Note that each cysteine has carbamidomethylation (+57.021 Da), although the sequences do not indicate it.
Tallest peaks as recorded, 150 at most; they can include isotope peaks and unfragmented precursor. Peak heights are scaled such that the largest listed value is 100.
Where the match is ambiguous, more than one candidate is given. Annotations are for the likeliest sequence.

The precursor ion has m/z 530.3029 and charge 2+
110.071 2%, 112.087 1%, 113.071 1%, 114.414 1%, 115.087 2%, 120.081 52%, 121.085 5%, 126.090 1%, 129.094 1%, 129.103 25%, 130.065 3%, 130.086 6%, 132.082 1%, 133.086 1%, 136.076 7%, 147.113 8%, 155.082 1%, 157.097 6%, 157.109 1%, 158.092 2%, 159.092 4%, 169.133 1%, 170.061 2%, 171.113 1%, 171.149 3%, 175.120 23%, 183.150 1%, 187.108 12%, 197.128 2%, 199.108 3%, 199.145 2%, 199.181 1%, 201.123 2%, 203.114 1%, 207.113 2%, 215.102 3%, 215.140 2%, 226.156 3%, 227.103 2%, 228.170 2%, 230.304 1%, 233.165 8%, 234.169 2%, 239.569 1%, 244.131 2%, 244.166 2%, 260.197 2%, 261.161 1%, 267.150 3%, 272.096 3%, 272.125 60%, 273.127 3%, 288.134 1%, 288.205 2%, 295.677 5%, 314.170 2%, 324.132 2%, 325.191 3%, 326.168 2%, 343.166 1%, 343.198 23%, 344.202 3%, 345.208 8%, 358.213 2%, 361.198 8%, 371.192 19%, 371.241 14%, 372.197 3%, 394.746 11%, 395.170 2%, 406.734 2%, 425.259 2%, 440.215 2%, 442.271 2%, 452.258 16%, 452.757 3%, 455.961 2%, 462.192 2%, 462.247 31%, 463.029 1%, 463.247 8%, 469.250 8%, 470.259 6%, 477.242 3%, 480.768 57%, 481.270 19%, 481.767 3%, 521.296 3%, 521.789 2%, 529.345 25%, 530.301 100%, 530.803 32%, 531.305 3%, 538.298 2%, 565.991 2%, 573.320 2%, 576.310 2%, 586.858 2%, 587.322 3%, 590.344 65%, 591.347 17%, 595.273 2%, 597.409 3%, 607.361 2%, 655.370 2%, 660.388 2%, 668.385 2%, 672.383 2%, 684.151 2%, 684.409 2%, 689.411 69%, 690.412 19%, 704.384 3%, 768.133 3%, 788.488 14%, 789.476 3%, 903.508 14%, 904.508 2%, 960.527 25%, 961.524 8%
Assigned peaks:
175.120 y1+
361.198 y2+
462.247 y3+
590.344 y4+
295.677 y4++
689.411 y5+
345.208 y5++
788.488 y6+
394.746 y6++
903.508 y7+
452.258 y7++
960.527 y8+
480.768 y8++
157.097 b2+
272.125 b3+
371.192 b4+
157.109 y1-H2O+
158.092 y1-NH3+
573.320 y4-NH3+
672.383 y5-NH3+
129.103 a2+
244.131 a3+
343.198 a4+
521.296 precursor-H2O++
521.789 precursor-NH3++
530.301 precursor++
171.149 int. VV-CO
187.108 int. DV-CO
199.145 int. VV
215.102 int. DV
228.170 int. VK
288.134 int. TW
314.170 int. DVV
442.271 int. DVVK
112.087 immonium R-NH3
159.092 immonium W
273.127 b3+ isotope
344.202 a4+ isotope
372.197 b4+ isotope
452.757 y7++ isotope
463.247 y3+ isotope
481.270 y8++ isotope
481.767 y8++ 2nd isotope
530.803 precursor++ isotope
531.305 precursor++ 2nd isotope
591.347 y4+ isotope
690.412 y5+ isotope
904.508 y7+ isotope
961.524 y8+ isotope
Match: VGDVVKTWR (near certain, 99%)
Precursor mass error: +3.7 ppm | Intensity explained: 74% | Source protein: Fermitin family homolog 3 (FERMT3, Q86UX7) | Position in protein: 585-593 | Observed mass: 1058.591 Da | Stretches of unproven order: none

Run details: The origin of the sample is Homo sapiens. Fragmentation type: HCD.